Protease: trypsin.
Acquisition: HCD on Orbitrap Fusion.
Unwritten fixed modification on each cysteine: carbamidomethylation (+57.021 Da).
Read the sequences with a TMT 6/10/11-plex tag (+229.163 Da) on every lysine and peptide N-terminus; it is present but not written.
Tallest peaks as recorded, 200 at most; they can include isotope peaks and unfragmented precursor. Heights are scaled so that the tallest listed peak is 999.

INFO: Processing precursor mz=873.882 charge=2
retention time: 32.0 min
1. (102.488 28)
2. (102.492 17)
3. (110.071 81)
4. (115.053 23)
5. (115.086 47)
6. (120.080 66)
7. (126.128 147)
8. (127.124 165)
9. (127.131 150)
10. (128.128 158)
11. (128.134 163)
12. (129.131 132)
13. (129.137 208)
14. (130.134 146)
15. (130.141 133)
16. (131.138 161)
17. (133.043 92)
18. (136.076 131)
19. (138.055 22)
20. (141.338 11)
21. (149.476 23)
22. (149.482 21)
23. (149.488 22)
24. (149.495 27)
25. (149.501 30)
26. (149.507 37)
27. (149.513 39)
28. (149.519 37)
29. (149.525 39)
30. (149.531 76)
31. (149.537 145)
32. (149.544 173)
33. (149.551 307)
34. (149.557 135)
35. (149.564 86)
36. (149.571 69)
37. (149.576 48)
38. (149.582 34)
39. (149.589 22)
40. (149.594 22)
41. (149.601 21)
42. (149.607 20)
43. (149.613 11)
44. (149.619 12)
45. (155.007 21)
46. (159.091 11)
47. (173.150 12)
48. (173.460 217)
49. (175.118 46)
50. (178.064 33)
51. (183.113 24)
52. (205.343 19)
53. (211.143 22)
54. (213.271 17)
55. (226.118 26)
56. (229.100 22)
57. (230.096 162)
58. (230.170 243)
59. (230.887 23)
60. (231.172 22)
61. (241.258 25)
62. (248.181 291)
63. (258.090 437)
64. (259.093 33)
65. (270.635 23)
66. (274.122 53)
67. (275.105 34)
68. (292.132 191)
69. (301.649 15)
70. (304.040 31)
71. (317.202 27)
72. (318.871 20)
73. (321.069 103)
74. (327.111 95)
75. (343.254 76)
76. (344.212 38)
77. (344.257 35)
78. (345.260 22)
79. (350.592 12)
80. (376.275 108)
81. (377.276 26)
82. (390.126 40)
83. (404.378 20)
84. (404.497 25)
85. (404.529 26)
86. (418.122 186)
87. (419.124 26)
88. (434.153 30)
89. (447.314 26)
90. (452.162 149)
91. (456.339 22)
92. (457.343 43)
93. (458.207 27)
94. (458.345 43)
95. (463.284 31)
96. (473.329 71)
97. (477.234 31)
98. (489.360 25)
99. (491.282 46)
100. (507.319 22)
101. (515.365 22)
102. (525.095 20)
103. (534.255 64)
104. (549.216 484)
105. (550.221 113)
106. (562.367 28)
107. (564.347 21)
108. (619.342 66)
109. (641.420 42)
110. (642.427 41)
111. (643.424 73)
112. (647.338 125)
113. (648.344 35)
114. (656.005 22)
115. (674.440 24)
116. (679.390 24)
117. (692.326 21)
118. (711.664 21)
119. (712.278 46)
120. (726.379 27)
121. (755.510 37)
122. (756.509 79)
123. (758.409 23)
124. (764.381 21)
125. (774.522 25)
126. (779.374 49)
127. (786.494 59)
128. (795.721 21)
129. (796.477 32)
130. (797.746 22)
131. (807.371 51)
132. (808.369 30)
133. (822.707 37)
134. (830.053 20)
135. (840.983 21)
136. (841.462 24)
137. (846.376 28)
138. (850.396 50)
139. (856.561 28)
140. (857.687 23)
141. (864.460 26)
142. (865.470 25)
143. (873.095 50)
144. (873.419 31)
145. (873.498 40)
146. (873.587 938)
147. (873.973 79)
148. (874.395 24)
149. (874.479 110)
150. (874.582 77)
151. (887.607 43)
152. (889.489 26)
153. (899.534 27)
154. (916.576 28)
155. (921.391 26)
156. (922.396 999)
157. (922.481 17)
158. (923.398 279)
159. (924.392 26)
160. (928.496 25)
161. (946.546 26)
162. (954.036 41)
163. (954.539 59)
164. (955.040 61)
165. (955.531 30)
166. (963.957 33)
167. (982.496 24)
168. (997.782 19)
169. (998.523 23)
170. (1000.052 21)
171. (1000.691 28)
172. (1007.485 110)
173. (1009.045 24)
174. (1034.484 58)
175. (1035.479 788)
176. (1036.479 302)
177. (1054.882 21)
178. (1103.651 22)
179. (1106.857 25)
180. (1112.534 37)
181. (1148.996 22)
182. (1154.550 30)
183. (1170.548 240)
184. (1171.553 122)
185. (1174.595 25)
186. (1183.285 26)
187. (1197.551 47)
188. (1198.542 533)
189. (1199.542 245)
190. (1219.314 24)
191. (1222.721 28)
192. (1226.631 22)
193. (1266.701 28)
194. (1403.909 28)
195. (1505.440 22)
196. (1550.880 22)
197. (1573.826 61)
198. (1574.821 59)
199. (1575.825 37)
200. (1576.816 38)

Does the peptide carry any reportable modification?
No, nothing to report.

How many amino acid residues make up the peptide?
Length: 12 residues.

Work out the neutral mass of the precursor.
Neutral mass: 1745.749 Da; formula: (m/z − 1.00728) × 2.

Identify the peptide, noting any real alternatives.
SCGLCDLYPCCL (firm)

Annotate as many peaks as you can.
126.128 tag reporter; 127.124 tag reporter; 127.131 tag reporter; 128.128 tag reporter; 128.134 tag reporter; 129.131 tag reporter; 129.137 tag reporter; 130.134 tag reporter; 130.141 tag reporter; 131.138 tag reporter; 133.043 C(cam) immonium; 136.076 Y immonium; 230.170 cleaved tag; 231.172 cleaved tag iso1; 274.122 y2-H2O; 292.132 y2; 317.202 b1; 418.122 PCC internal; 419.124 PCC internal iso1; 434.153 y3-H2O; 452.162 y3; 477.234 b2; 534.255 b3; 549.216 y4; 550.221 y4 iso1; 619.342 a4; 647.338 b4; 648.344 b4 iso1; 712.278 y5; 779.374 a5; 807.371 b5; 808.369 b5 iso1; 922.396 b6; 923.398 b6 iso1; 1007.485 a7; 1035.479 b7; 1036.479 b7 iso1; 1170.548 a8; 1171.553 a8 iso1; 1198.542 b8; 1199.542 b8 iso1

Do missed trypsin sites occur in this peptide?
None were missed.

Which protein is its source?
Outer dense fiber protein 1 (ODF1, Q14990), residues 64 to 75.

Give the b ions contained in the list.
b1, b2, b3, b4, b5, b6, b7 and b8.

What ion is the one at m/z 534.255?
Ion: b3. m/z: 534.255. Corresponds to the first 3 residues (SCG), charge 1+.